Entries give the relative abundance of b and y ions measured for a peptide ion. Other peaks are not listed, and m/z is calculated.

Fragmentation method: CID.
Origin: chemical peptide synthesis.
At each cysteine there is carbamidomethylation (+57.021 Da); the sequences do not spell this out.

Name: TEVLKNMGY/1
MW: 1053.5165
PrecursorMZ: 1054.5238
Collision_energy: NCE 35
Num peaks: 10
330.1660 230 b3
443.2500 270 b4
484.1860 30 y4
571.3450 150 b5
612.2810 480 y5
685.3879 549 b6
725.3651 470 y6
816.4284 999 b7
824.4335 350 y7
873.4499 639 b8

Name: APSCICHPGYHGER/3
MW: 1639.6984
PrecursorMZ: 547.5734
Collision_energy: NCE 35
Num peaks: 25
169.0972 28 b2
175.1190 14 y1
359.6670 14 y6^2
361.1830 55 y3
408.1934 749 y7^2
413.6704 28 b7^2
416.1598 28 b4
462.1967 28 b8^2
476.7228 55 y8^2
490.7075 14 b9^2
498.2419 83 y4
529.2439 97 b5
556.7382 125 y9^2
572.2391 14 b10^2
613.2802 208 y10^2
640.7686 42 b11^2
661.3052 42 y5
689.2745 28 b6
693.2955 444 y11^2
718.3267 42 y6
733.8006 69 b13^2
736.8115 999 y12^2
785.3379 111 y13^2
815.3795 139 y7
826.3334 194 b7

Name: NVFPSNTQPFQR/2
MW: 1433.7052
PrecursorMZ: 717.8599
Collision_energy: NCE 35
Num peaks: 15
214.1186 20 b2
361.1870 240 b3
537.7700 370 y9^2
547.2987 300 y4
611.3042 999 y10^2
659.3148 10 b6
660.8384 10 y11^2
675.3573 60 y5
760.3624 10 b7
776.4050 40 y6
888.4210 80 b8
890.4479 20 y7
977.4799 30 y8
1074.5327 609 y9
1221.6011 80 y10

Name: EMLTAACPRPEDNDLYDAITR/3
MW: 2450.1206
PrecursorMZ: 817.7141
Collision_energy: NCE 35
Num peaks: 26
261.0904 20 b2
374.1744 20 b3
460.2878 30 y4
475.2221 10 b4
546.2592 40 b5
575.3148 40 y5
617.2963 60 b6
711.3308 60 y12^2
738.3781 110 y6
743.3267 10 b13^2
777.3270 70 b7
789.3813 40 y13^2
800.8401 50 b14^2
837.9077 939 y14^2
851.4622 40 y7
857.3822 20 b15^2
917.9230 839 y15^2
953.4416 999 y16^2
988.9601 579 y17^2
1030.4808 30 b9
1031.9459 20 b18^2
1039.4840 609 y18^2
1080.5320 20 y9
1088.4879 10 b19^2
1096.0260 300 y19^2
1421.6543 10 y12

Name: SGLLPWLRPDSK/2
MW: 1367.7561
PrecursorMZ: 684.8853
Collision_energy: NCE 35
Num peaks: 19
234.1448 130 y2
258.1448 200 b3
371.2289 60 b4
446.2245 70 y4
468.2816 10 b5
499.7745 340 y8^2
556.3166 90 y9^2
602.3256 100 y5
612.8586 30 y10^2
641.3693 20 y11^2
654.3610 40 b6
715.4097 70 y6
767.4450 30 b7
901.4890 60 y7
923.5461 110 b8
998.5418 999 y8
1111.6259 20 y9
1135.6259 310 b10
1222.6578 20 b11

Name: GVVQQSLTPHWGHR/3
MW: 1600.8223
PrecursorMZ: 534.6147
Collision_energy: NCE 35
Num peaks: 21
157.0972 10 b2
256.1656 62 b3
346.6724 154 y5^2
369.1993 21 y3
384.2242 31 b4
395.1988 175 y6^2
445.7226 999 y7^2
502.2647 72 y8^2
512.2827 72 b5
524.2827 10 b10^2
545.7807 226 y9^2
555.2786 31 y4
599.3148 21 b6
609.8100 525 y10^2
673.8392 618 y11^2
692.3375 10 y5
712.3988 247 b7
714.3625 62 b13^2
723.3735 474 y12^2
789.3903 21 y6
813.4465 41 b8

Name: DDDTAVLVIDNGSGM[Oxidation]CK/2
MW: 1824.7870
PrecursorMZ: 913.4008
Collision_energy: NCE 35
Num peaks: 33
307.1435 64 y2
346.0881 21 b3
447.1358 64 b4
454.1789 75 y3
499.2075 32 y9^2
511.2003 140 y4
518.1729 86 b5
548.7417 11 y10^2
598.2324 75 y5
617.2413 290 b6
654.8179 32 y12^2
655.2538 183 y6
690.3365 54 y13^2
730.3254 387 b7
740.8604 64 y14^2
769.2968 172 y7
798.3738 64 y15^2
829.3938 730 b8
855.8873 54 y16^2
884.3237 687 y8
942.4778 344 b9
997.4077 999 y9
1057.5048 86 b10
1096.4762 516 y10
1171.5477 64 b11
1209.5602 537 y11
1228.5692 64 b12
1308.6287 107 y12
1315.6012 97 b13
1372.6227 54 b14
1379.6658 75 y13
1519.6581 107 b15
1679.6887 32 b16

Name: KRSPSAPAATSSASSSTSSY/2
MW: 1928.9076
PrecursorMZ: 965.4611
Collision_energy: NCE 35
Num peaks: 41
285.2033 50 b2
356.1452 40 y3
372.2354 60 b3
457.1929 30 y4
469.2881 20 b4
527.7856 30 b11^2
544.2249 50 y5
556.3202 60 b5
571.3016 20 b12^2
606.8202 60 b13^2
627.3573 949 b6
631.2570 90 y6
650.3362 60 b14^2
693.8522 150 b15^2
718.2890 150 y7
724.4100 100 b7
737.3682 180 b16^2
787.8921 390 b17^2
789.3261 70 y8
795.4471 519 b8
831.4081 599 b18^2
866.4843 999 b9
874.9241 470 b19^2
876.3582 120 y9
901.4136 130 y19^2
967.5320 20 b10
1054.5640 180 b11
1064.4379 130 y11
1135.4750 60 y12
1141.5961 160 b12
1206.5121 40 y13
1212.6332 839 b13
1299.6652 230 b14
1303.5648 979 y14
1374.6019 150 y15
1386.6971 110 b15
1473.7292 80 b16
1558.6868 170 y17
1574.7769 20 b17
1645.7188 140 y18
1801.8198 70 y19

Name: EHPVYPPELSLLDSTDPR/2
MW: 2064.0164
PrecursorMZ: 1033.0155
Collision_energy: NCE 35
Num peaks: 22
463.2299 40 b4
575.2784 70 y5
626.2933 220 b5
690.3053 20 y6
720.3724 70 y13^2
723.3461 20 b6
801.9041 50 y14^2
803.3893 20 y7
897.4332 10 b16^2
899.9647 410 y16^2
968.4942 70 y17^2
1003.5055 40 y9
1116.5895 20 y10
1245.6321 10 y11
1342.6849 50 y12
1375.7256 10 b12
1439.7377 999 y13
1490.7526 70 b13
1602.8010 110 y14
1701.8694 10 y15
1793.8593 270 b16
1798.9221 160 y16

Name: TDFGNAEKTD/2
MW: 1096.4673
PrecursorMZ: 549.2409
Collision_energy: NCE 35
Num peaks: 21
217.0819 380 b2
235.0925 290 y2
339.1587 30 y6^2
363.1874 390 y3
364.1503 220 b3
421.1718 120 b4
432.1983 160 b8^2
441.2036 779 y8^2
482.7222 450 b9^2
492.2300 569 y4
498.7171 40 y9^2
535.2147 140 b5
563.2672 390 y5
606.2518 150 b6
677.3101 260 y6
734.3315 729 y7
735.2944 470 b7
863.3893 559 b8
881.4000 999 y8
964.4371 170 b9
996.4269 40 y9

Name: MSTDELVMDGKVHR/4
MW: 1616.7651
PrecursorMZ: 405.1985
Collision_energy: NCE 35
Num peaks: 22
175.1190 20 y1
219.0798 10 b2
281.4816 90 y7^3
298.6850 100 y5^2
314.5044 250 y8^3
320.1275 10 b3
352.1991 140 y9^3
356.1985 180 y6^2
395.2133 20 y10^3
411.2463 10 y3
421.7187 999 y7^2
435.1544 30 b4
467.2381 100 y12^3
471.2529 539 y8^2
481.8917 20 b13^3
496.2488 360 y13^3
527.7949 150 y9^2
564.1970 210 b5
592.3162 20 y10^2
649.8297 60 y11^2
677.2811 190 b6
776.3495 30 b7